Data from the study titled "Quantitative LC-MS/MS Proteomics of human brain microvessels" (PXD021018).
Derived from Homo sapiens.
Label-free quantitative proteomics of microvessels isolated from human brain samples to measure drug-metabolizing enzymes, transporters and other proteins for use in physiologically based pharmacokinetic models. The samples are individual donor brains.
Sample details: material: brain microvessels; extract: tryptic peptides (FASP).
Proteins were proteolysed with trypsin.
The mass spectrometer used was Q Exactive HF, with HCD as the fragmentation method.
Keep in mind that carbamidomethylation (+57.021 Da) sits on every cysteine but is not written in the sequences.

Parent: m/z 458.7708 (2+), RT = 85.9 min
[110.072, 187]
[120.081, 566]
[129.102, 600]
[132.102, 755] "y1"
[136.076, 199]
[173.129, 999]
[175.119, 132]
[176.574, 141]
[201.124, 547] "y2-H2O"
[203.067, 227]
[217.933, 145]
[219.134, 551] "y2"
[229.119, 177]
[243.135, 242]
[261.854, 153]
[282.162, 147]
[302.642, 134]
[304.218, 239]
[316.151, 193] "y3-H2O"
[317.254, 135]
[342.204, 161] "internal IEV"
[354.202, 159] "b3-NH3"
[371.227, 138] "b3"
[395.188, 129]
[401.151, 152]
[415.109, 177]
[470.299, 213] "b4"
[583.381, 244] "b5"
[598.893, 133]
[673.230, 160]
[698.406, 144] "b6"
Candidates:
1) KIEVLDSL	99%
Formula: C41H73N9O14 | Precursor error: -0.7 ppm | Bond coverage: 5 of 7 | Protein match: Mitofusin-2 (MFN2, O95140) | Observed mass: 915.527 Da | Peptide ends: one end was not made by the enzyme | Residues whose order the peaks leave open: K1-E3